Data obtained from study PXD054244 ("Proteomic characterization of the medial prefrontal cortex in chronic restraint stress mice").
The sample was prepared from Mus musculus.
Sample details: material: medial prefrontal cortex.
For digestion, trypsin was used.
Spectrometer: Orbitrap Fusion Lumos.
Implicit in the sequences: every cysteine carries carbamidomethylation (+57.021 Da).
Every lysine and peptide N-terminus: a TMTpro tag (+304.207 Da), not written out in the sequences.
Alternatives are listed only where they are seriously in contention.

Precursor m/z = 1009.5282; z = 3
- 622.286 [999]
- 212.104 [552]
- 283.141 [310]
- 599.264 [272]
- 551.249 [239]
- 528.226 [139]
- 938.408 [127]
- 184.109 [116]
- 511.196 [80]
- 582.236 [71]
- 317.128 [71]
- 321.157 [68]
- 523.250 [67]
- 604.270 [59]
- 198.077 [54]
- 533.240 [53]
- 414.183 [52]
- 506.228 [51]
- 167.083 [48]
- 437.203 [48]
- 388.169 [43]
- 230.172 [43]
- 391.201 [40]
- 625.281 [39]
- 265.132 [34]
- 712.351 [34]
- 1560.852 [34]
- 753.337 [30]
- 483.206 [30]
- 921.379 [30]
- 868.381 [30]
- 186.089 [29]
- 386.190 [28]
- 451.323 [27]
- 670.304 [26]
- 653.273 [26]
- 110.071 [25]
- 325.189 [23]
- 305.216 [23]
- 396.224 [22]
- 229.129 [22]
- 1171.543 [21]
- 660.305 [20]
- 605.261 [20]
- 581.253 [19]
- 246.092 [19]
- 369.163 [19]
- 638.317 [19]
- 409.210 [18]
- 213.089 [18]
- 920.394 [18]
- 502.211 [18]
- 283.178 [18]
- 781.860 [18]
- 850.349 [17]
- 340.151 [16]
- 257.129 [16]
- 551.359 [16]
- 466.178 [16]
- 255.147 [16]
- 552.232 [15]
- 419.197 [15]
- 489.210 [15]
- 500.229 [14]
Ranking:
  SMDDDFGVVKEEISDDNAK (probable, 90%)
Modified residues: only the fixed ones
Formula: C111[13C]21H211N25[15N]6O46S
Theoretical neutral mass: 3025.5372 Da
Precursor error: +8.4 ppm
Matched intensity: 4%
Backbone bonds with an ion: 5 of 18
Protein's organism: Mus musculus
Explained peaks:
- 622.286 [999] [none]
- 212.104 [552] [none]
- 283.141 [310] [none]
- 599.264 [272] [none]
- 551.249 [239] [none]
- 528.226 [139] [none]
- 938.408 [127] [none]
- 184.109 [116] [none]
- 511.196 [80] [none]
- 582.236 [71] [none]
- 317.128 [71] [none]
- 321.157 [68] [none]
- 523.250 [67] [none]
- 604.270 [59] [none]
- 198.077 [54] [none]
- 533.240 [53] [none]
- 414.183 [52] [none]
- 506.228 [51] [none]
- 167.083 [48] [none]
- 437.203 [48] [none]
- 388.169 [43] [none]
- 230.172 [43] [none]
- 391.201 [40] [none]
- 625.281 [39] [none]
- 265.132 [34] [none]
- 712.351 [34] [none]
- 1560.852 [34] [none]
- 753.337 [30] [b4]
- 483.206 [30] [none]
- 921.379 [30] [none]
- 868.381 [30] [b5]
- 186.089 [29] [none]
- 386.190 [28] [none]
- 451.323 [27] [y1]
- 670.304 [26] [none]
- 653.273 [26] [none]
- 110.071 [25] [none]
- 325.189 [23] [none]
- 305.216 [23] [intact tag]
- 396.224 [22] [none]
- 229.129 [22] [none]
- 1171.543 [21] [b8]
- 660.305 [20] [none]
- 605.261 [20] [none]
- 581.253 [19] [none]
- 246.092 [19] [none]
- 369.163 [19] [none]
- 638.317 [19] [b3]
- 409.210 [18] [none]
- 213.089 [18] [none]
- 920.394 [18] [none]
- 502.211 [18] [none]
- 283.178 [18] [none]
- 781.860 [18] [none]
- 850.349 [17] [b5-H2O]
- 340.151 [16] [none]
- 257.129 [16] [none]
- 551.359 [16] [none]
- 466.178 [16] [none]
- 255.147 [16] [none]
- 552.232 [15] [none]
- 419.197 [15] [none]
- 489.210 [15] [none]
- 500.229 [14] [none]